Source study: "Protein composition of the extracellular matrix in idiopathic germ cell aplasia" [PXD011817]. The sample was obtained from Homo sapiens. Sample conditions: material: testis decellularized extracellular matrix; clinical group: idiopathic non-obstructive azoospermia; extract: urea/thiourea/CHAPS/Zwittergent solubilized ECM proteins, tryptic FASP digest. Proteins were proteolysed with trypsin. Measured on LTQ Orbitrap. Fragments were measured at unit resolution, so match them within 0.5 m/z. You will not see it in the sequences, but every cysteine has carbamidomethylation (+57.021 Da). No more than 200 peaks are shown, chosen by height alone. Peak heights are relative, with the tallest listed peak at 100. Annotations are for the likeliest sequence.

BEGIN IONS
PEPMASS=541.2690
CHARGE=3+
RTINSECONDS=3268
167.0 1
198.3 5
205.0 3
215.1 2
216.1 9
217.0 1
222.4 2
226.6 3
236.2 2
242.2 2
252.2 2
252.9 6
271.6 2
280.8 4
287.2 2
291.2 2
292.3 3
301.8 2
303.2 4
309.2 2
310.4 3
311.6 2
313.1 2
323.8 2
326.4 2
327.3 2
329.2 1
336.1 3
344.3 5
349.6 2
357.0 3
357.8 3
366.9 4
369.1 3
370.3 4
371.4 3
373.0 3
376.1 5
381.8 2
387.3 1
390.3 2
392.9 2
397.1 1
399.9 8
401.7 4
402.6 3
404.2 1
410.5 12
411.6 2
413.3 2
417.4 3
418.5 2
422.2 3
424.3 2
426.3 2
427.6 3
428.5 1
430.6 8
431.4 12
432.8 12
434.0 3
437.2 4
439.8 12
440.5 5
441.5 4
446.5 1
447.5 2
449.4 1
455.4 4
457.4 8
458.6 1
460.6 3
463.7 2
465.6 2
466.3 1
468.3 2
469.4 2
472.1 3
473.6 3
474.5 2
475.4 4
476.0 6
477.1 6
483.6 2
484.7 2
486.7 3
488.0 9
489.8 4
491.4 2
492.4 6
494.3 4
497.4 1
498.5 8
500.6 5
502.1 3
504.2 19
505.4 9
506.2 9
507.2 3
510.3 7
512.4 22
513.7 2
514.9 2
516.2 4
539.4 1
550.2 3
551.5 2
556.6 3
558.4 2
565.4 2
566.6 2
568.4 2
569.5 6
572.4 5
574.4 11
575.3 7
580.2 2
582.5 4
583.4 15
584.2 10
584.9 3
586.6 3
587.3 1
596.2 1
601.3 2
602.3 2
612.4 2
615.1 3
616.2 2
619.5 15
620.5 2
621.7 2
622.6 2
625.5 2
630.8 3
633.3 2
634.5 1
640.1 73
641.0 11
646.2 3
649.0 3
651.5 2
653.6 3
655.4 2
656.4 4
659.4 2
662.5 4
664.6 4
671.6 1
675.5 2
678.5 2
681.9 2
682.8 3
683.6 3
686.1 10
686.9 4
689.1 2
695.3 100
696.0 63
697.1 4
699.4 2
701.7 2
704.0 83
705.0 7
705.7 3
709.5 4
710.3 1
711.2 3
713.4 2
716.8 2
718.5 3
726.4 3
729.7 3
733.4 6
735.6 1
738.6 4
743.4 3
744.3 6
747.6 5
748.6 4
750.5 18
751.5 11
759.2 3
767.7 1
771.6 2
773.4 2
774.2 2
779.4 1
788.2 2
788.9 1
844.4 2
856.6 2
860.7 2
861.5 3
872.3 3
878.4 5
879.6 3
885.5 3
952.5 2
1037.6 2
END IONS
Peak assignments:
mz,ion
303.2,y2
504.2,y4
619.5,y5
750.5,y6
878.4,y7
439.8,y7++
583.4,y10++
640.1,y11++
704.0,y12++
512.4,y13+++
216.1,b2
344.3,b3
457.4,b4
574.4,y10-H2O++
695.3,y12-H2O++ or y12-NH3++
458.6,b4 13C
620.5,y5 13C
751.5,y6 13C
Likeliest peptide: SKQLESAQMDSNRK
Estimated confidence: 90%
Modifications: none; Formula: C64H112N22O25S; Calculated monoisotopic mass: 1620.7890 Da; Cleavages seen: 9 of 13; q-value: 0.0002; Source protein: Kinesin heavy chain isoform 5C (KIF5C, O60282); Taxon: Homo sapiens; Neutral mass: 1620.785 Da